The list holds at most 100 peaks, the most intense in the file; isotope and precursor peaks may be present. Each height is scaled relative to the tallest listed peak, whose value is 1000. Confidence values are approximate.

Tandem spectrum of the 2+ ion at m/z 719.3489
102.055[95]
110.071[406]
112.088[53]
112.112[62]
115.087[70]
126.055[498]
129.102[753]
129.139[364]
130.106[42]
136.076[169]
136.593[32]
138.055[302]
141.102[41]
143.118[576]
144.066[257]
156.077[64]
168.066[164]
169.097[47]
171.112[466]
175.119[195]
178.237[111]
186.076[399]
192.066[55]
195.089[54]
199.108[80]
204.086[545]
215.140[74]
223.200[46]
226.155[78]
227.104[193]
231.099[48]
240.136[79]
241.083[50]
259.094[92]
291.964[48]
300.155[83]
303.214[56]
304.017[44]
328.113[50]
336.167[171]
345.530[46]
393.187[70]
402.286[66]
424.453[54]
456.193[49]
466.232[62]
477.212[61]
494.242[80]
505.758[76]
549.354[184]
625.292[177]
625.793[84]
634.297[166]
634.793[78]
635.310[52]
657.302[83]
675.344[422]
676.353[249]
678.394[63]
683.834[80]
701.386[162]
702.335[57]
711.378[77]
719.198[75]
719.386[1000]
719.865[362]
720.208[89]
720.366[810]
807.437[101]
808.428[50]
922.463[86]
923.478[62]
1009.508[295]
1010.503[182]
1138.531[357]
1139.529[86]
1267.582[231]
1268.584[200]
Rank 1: AVEESDEEFVKR
Reliability: 99%
Other candidates: -
Modified residues: none; Formula: C61H96N16O24; Precursor error: +3.4 ppm; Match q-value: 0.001; Measured neutral mass: 1436.683 Da; Order taken from the database: none
Fragment ions: imm E at 102.055 | imm R-NH3 at 112.088 | a2+ at 143.118 | b2+ at 171.112 | y1+ at 175.119 | b3+ at 300.155 | y2+ at 303.214 | y3+ at 402.286 | y4+ at 549.354 | y10-H2O++ at 625.292 | y10-H2O++ isotope at 625.793 | y10++ at 634.297 | y10++ isotope at 634.793 | y5+ at 678.394 | y11++ at 683.834 | y6+ at 807.437 | y7+ at 922.463 | y8+ at 1009.508 | y8+ isotope at 1010.503 | y9+ at 1138.531 | y9+ isotope at 1139.529 | y10+ at 1267.582 | y10+ isotope at 1268.584

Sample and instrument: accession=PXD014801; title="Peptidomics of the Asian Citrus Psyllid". Organism(s): Diaphorina citri. The spectra come from peptides that were not subjected to protease digestion. For these measurements the instrument was Orbitrap Fusion Lumos.